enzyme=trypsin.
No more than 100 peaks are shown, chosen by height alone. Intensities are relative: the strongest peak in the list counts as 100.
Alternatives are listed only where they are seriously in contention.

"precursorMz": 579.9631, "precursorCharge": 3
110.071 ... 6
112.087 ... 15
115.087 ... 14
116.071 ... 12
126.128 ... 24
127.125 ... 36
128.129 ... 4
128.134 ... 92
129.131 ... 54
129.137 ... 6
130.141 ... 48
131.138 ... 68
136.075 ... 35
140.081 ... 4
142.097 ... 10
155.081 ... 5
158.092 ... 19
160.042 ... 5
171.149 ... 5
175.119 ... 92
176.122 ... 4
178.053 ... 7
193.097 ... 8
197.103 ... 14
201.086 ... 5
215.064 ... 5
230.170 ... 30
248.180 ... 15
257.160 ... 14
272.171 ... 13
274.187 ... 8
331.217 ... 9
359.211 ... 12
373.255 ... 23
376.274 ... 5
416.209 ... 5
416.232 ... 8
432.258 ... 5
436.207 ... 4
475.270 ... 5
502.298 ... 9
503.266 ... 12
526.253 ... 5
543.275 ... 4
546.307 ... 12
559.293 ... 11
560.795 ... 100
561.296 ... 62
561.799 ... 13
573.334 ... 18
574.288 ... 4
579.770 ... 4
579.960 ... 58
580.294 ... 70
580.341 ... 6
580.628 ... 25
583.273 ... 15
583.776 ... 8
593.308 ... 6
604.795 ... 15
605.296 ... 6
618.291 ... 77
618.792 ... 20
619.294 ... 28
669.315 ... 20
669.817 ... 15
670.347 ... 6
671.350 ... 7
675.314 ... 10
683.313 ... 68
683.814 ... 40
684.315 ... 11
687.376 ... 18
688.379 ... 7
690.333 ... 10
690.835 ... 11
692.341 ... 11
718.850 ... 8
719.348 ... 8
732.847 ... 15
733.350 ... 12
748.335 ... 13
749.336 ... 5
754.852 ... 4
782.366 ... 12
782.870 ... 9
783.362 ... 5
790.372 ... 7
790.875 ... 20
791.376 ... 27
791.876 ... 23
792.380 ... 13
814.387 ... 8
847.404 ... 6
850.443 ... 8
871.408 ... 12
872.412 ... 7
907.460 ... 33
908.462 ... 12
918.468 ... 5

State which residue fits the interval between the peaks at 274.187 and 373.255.
Observed difference: 99.068. Matching residue: valine (V). Residue mass: 99.068.

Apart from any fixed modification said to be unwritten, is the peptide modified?
Yes; a TMT 6/10/11-plex tag on the N-terminus.

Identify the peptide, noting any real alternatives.
(tmt)-EGSDGRGYNAEVVR
Probability correct: 99%

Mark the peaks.
112.087 = imm. R-NH3 | 126.128 = reporter | 127.125 = reporter | 128.129 = reporter | 128.134 = reporter | 129.131 = reporter | 129.137 = reporter | 130.141 = reporter | 131.138 = reporter | 136.075 = imm. Y | 158.092 = y1-NH3 | 175.119 = y1 | 176.122 = y1 isotope | 201.086 = internal AE | 230.170 = tag ion | 257.160 = y2-NH3 | 274.187 = y2 | 331.217 = a1 | 359.211 = b1 | 373.255 = y3 | 416.209 = b6++ | 416.232 = b2 | 436.207 = b7-NH3++ | 475.270 = a3 | 502.298 = y4 | 503.266 = b3 | 526.253 = b8++ | 560.795 = y10++ | 561.296 = y10++ isotope | 561.799 = y10++ 2nd isotope | 573.334 = y5 | 574.288 = precursor-NH3+++ | 579.960 = precursor+++ | 580.294 = precursor+++ isotope | 580.628 = precursor+++ 2nd isotope | 583.273 = b9++ | 583.776 = b9++ isotope | 618.291 = b4 | 619.294 = b4 isotope | 670.347 = y6-NH3 | 675.314 = b5 | 683.313 = b11++ | 683.814 = b11++ isotope | 684.315 = b11++ 2nd isotope | 687.376 = y6 | 688.379 = y6 isotope | 690.333 = y13++ | 690.835 = y13++ isotope | 732.847 = b12++ | 733.350 = b12++ isotope | 814.387 = b6-NH3 | 850.443 = y7 | 871.408 = b7-NH3 | 872.412 = b7-NH3 isotope | 907.460 = y8 | 908.462 = y8 isotope

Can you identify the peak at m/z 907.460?
The peak at m/z 907.460 belongs to y8, i.e. the last 8 residues (GYNAEVVR), charge 1+.

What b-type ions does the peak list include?
b1, b2, b3, b4, b5, b6, b8, b9, b11 and b12.

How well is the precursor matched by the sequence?
Theoretical m/z 579.9621; mass error +1.7 ppm.

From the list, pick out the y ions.
y1, y2, y3, y4, y5, y6, y7, y8, y10 and y13.